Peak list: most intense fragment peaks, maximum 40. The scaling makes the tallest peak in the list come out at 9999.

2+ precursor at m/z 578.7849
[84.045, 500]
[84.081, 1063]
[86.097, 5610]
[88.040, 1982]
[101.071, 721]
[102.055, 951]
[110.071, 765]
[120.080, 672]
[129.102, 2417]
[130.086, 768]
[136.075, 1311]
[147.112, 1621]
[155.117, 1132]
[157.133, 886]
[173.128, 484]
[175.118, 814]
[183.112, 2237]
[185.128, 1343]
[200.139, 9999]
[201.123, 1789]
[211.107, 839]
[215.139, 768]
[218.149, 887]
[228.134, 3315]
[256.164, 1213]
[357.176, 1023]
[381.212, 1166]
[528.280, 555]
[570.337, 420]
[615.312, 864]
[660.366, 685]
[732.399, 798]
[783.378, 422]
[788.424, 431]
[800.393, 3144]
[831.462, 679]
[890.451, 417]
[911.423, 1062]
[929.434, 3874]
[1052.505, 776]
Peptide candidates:
#1 NLEGQSFYAK - 99%
PTMs: none | Formula: C52H77N13O17 | Mass error: -0.7 ppm | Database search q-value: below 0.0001 | Neutral mass: 1155.555 Da | Residues the ladder does not order: N1-L2, G4-Q5
Marked peaks:
imm(E-H2O)	84.045
imm(K-NH3)	84.081
imm(L/I)	86.097
imm(Q)	101.071
imm(E)	102.055
imm(F)	120.080
y1-H2O	129.102
y1-NH3	130.086
imm(Y)	136.075
y1	147.112
a2	200.139
y2-NH3	201.123
b2-NH3	211.107
y2	218.149
b2	228.134
b3	357.176
y3	381.212
y4	528.280
y5	615.312
y7	800.393
y8-H2O	911.423
y8	929.434

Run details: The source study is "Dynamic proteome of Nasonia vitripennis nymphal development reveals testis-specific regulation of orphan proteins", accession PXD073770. This one is from Nasonia vitripennis. Digestion of the proteins employed trypsin. Measurements were performed with Q Exactive HF as the instrument.